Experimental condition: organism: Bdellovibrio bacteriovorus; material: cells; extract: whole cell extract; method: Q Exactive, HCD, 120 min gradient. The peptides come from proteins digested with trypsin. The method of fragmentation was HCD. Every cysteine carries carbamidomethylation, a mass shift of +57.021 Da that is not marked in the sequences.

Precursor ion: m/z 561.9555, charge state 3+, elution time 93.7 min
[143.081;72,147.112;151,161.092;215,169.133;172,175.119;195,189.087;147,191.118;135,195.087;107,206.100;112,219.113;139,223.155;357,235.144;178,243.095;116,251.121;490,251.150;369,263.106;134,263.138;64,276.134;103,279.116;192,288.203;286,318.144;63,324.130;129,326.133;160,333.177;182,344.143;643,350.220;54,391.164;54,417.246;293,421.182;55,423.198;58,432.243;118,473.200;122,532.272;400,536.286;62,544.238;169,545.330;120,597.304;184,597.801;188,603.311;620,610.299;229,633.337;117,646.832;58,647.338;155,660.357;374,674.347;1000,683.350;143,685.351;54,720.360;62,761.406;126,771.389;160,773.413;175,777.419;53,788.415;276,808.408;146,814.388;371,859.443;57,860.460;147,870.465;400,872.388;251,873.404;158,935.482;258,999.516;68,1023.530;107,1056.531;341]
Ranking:
- MFLVHGEPVAADELR, probability 0.99
Mods: none
Calculated monoisotopic mass: 1682.8450 Da
Precursor mass error: -0.2 ppm
Species: Bdellovibrio bacteriovorus
Precursor neutral mass: 1682.845 Da
Fragment assignments: y1 (175.119), y2 (288.203), y3 (417.246), y4 (532.272), y5 (603.311), y6 (674.347), y7 (773.413), y8 (870.465), y9 (999.516), y10 (1056.531), y11^2+ (597.304), y12^2+ (646.832), b2 (279.116), b6 (685.351), b7 (814.388), a2 (251.121), int AA (143.081), int HG (195.087), int HGE (324.130), int LVH (350.220), int HGEP (421.182), int VHGE (423.198), y11^2+ isotope (597.801)